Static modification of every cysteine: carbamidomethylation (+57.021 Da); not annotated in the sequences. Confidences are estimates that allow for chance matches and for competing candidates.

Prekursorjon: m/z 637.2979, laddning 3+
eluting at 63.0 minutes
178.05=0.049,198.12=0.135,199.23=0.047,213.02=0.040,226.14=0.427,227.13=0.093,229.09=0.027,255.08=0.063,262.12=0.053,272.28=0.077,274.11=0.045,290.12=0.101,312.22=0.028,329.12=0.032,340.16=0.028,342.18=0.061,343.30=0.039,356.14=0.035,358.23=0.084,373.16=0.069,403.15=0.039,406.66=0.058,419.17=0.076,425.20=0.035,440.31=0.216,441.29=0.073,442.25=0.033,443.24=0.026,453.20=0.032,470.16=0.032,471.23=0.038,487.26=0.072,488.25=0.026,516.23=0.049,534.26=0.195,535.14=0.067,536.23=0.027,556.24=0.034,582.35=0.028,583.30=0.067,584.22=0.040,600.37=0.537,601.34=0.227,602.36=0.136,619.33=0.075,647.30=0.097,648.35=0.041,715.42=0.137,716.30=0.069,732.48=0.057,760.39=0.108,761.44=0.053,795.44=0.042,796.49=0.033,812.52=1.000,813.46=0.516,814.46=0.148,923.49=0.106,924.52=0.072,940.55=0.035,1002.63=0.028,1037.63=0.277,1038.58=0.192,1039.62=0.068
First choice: CEEDLLLPQPDCPAPR [0.99]
Modified residues: only the fixed ones; Chemical formula: C80H128N22O28S2; Monoisotopic mass: 1908.8710 Da; Share of listed intensity explained: 68%; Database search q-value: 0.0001; Order not fixed by the main ion series: C1-E2, P13-A14, P15-R16
Identified fragments:
178.05=0.049 <none>,198.12=0.135 <none>,199.23=0.047 <none>,213.02=0.040 <none>,226.14=0.427 <none>,227.13=0.093 <none>,229.09=0.027 <none>,255.08=0.063 <none>,262.12=0.053 <a2+>,272.28=0.077 <y2+>,274.11=0.045 <none>,290.12=0.101 <b2+>,312.22=0.028 <none>,329.12=0.032 <none>,340.16=0.028 <none>,342.18=0.061 <none>,343.30=0.039 <none>,356.14=0.035 <none>,358.23=0.084 <y6++>,373.16=0.069 <none>,403.15=0.039 <none>,406.66=0.058 <none>,419.17=0.076 <b3+>,425.20=0.035 <none>,440.31=0.216 <y4+>,441.29=0.073 <y4+ 13C>,442.25=0.033 <none>,443.24=0.026 <none>,453.20=0.032 <none>,470.16=0.032 <none>,471.23=0.038 <none>,487.26=0.072 <none>,488.25=0.026 <none>,516.23=0.049 <b4-H2O+>,534.26=0.195 <b4+>,535.14=0.067 <b4+ 13C>,536.23=0.027 <none>,556.24=0.034 <none>,582.35=0.028 <y5-H2O+>,583.30=0.067 <y5-NH3+>,584.22=0.040 <none>,600.37=0.537 <y5+>,601.34=0.227 <y5+ 13C>,602.36=0.136 <none>,619.33=0.075 <a5+>,647.30=0.097 <b5+>,648.35=0.041 <b5+ 13C>,715.42=0.137 <y6+>,716.30=0.069 <y6+ 13C>,732.48=0.057 <none>,760.39=0.108 <b6+>,761.44=0.053 <b6+ 13C>,795.44=0.042 <y7-NH3+>,796.49=0.033 <none>,812.52=1.000 <y7+>,813.46=0.516 <y7+ 13C>,814.46=0.148 <none>,923.49=0.106 <y8-NH3+>,924.52=0.072 <y8-NH3+ 13C>,940.55=0.035 <y8+>,1002.63=0.028 <none>,1037.63=0.277 <y9+>,1038.58=0.192 <y9+ 13C>,1039.62=0.068 <none>

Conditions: Digestion enzyme: trypsin. Fragmentation mode: HCD. Fragment m/z values are accurate only to about 0.5.